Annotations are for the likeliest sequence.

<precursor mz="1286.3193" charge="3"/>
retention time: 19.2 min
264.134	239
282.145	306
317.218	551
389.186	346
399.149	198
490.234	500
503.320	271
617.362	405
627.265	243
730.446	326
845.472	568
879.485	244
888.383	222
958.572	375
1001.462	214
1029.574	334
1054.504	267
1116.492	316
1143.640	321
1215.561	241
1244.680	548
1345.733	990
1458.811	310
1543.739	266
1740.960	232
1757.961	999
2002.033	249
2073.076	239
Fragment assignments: 317.218 (y3); 503.320 (y5); 617.362 (y6); 730.446 (y7); 845.472 (y8); 958.572 (y9); 1143.640 (y11); 1244.680 (y12); 1345.733 (y13); 1458.811 (y14); 1757.961 (y17); 879.485 (y17^2+); 2002.033 (y19); 2073.076 (y20); 389.186 (b3); 490.234 (b4); 888.383 (b8); 1001.462 (b9); 1116.492 (b10); 1215.561 (b11); 1543.739 (b14); 1740.960 (y17-NH3); 399.149 (PDAD internal); 627.265 (PDADLD internal)
What it could be:
#1 M(ox)IQTPDADLDVTNIIQADEPTTLTTNALDLNSVLGK (0.99)
Modifications: oxidation on M1
Monoisotopic mass: 3855.9299 Da
Precursor error: +1.6 ppm
Source protein: Aminoacyl tRNA synthase complex-interacting multifunctional protein 2 (AIMP2, Q13155)
Protein positions: 79-114
Order taken from the database: M1-Q3, P5-D8, T12-I14, I15-Q16, D18-E19, P20-T22, N26-A27, S32-V33, L34-K36

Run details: The sample was obtained from Homo sapiens. The study asks whether prolonged TGF-beta stimulation changes ribosome composition in a chondrocytic cell line. SW1353 cells were cultured for 3 days with or without 10 ng/ml TGF-beta, ribosomes were isolated from cytoplasmic fractions over a sucrose cushion, and their proteome was compared by label-free LC-MS/MS (3 control and 3 treated samples). Enzyme: trypsin. The mass spectrometer was Q Exactive HF.